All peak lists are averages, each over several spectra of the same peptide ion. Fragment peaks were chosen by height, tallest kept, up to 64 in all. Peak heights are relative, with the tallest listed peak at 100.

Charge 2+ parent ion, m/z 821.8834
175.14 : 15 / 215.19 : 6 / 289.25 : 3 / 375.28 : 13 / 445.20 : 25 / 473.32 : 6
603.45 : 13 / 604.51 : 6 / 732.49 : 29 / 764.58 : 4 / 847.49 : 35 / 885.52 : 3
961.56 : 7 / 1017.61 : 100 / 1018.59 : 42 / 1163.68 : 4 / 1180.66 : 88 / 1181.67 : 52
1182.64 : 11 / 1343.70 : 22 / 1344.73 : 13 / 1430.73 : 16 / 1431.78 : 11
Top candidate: DPSYYGLDEVELSR (99%)
Formula: C72H107N17O27
Explained intensity: 93%
Bonds covered: 10 of 13
Order not shown by the fragments: G6-L7, V10-E11, L12-S13
Peak annotations:
175.14 : 15 = y1 / 215.19 : 6 = unknown / 289.25 : 3 = unknown / 375.28 : 13 = y3 / 445.20 : 25 = b4-H2O / 473.32 : 6 = unknown
603.45 : 13 = y5 / 604.51 : 6 = y5 isotope / 732.49 : 29 = y6 / 764.58 : 4 = y13 2+ / 847.49 : 35 = y7 / 885.52 : 3 = unknown
961.56 : 7 = unknown / 1017.61 : 100 = y9 / 1018.59 : 42 = y9 isotope / 1163.68 : 4 = y10-NH3 / 1180.66 : 88 = y10 / 1181.67 : 52 = y10 isotope
1182.64 : 11 = unknown / 1343.70 : 22 = y11 / 1344.73 : 13 = y11 isotope / 1430.73 : 16 = y12 / 1431.78 : 11 = y12 isotope

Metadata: The sample was sourced from Zea mays. Acquired with HCD fragmentation. MS2 resolution: low (0.5 m/z tolerance).